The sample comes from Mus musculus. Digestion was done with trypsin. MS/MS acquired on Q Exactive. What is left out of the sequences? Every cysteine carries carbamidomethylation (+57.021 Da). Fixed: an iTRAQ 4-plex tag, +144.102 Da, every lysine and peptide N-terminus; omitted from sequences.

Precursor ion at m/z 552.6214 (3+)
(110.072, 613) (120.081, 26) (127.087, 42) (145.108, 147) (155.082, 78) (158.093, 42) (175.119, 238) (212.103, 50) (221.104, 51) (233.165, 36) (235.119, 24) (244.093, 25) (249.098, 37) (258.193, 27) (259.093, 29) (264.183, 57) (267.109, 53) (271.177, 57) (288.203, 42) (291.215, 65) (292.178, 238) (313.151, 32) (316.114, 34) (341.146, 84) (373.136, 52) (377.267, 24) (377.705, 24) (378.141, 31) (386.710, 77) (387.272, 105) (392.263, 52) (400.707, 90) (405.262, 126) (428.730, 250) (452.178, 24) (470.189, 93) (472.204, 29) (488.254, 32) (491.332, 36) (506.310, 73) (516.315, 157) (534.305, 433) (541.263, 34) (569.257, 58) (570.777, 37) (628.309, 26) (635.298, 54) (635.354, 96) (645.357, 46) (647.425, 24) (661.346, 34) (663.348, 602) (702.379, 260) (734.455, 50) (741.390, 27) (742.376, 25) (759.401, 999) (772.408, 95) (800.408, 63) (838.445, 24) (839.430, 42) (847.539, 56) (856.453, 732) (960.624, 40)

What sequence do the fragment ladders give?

Neutral mass 1654.842 Da (precursor m/z 552.6214, 3+).

y series, C-terminal residue first, counted from water plus a proton (19.018):
y1 175.119: +156.101 = R
y2 288.203: +113.084 = L/I
y3 387.272: +99.069 = V
y4 516.315: +129.043 = E
y5 645.357: +129.042 = E
y6 702.379: +57.022 = G
y7 759.401: +57.022 = G
y8 856.453: +97.052 = P
Gap between the last y ion and the whole peptide (MH+): 799.40 = an unassigned stretch

b-ion ladder, read starting at the N-terminus, from a single proton (1.007):
b1 292.178: +291.171 = F with the terminal +144.10
b2 405.262: +113.084 = L/I
b3 534.305: +129.043 = E
b4 663.348: +129.043 = E
b5 800.408: +137.060 = H

Calculated mass 1654.844 Da; matched peptide FLEEHPGGEEVLR. The ladders do not distinguish L from I.

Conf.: high, 99%
Peak assignments: y(7) = 759.40, y(8) = 856.45, imm(H) = 110.07, b(4) = 663.35, b(3) = 534.31, y(6) = 702.38, y(8)(2+) = 428.73, b(1) = 292.18, y(1) = 175.12, y(4) = 516.32, whole tag = 145.11, b(2) = 405.26, y(3) = 387.27, a(4) = 635.35, a(5) = 772.41, internal PGGEE = 470.19, b(5)(2+) = 400.71, internal PGGE = 341.15, internal PG = 155.08, a(3) = 506.31, b(5) = 800.41, internal PGGEEV = 569.26, y(2)-17 = 271.18, a(1) = 264.18, b(10)(2+) = 635.30, internal EH = 267.11, internal GGEE = 373.14, internal PGG = 212.10, y(5) = 645.36, y(1)-17 = 158.09, y(2) = 288.20, internal PG-28 = 127.09, y(8)-17 = 839.43, b(9)(2+) = 570.78, internal EH-18 = 249.10, internal GEE = 316.11, y(9)-18(2+) = 488.25, internal EE = 259.09, y(7)-18 = 741.39, imm(F) = 120.08, internal GGE = 244.09, y(7)-17 = 742.38, internal HP = 235.12, y(8)-18 = 838.45, a(2) = 377.27